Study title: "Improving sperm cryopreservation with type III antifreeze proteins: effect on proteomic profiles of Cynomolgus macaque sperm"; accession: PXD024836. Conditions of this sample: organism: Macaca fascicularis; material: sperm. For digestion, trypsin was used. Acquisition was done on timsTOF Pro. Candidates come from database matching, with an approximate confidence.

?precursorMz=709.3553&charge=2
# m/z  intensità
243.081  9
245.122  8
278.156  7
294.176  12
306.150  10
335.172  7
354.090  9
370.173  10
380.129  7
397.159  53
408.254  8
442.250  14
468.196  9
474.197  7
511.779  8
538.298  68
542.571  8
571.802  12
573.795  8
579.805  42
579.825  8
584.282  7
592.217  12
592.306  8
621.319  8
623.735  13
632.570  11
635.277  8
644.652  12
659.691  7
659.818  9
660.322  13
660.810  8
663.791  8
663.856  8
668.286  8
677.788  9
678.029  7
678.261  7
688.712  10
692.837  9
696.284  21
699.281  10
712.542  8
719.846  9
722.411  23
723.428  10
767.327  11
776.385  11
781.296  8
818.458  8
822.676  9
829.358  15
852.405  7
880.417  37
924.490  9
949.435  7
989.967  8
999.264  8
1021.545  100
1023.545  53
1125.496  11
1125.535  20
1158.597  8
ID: VC[Carbamidomethyl]HPAMALPFFK
ID confidence: firm
Molecular formula: C67H100N16O14S2
Monoisotopic mass: 1416.7046 Da
Mass error: -6.1 ppm
Matched intensity: 45%
Precursor neutral mass: 1416.696 Da
Order not shown by the fragments: A5-M6, P9-F10, F11-K12
Peaks accounted for:
  294.176 y_2+
  306.150 int(HPA)
  397.159 b_3+
  538.298 y_4+
  579.805 y_10++
  659.818 y_11++
  660.322 y_11++ M+1
  696.284 b_6+
  722.411 y_6+
  767.327 b_7+
  880.417 b_8+
  924.490 y_8+
  1021.545 y_9+
  1158.597 y_10+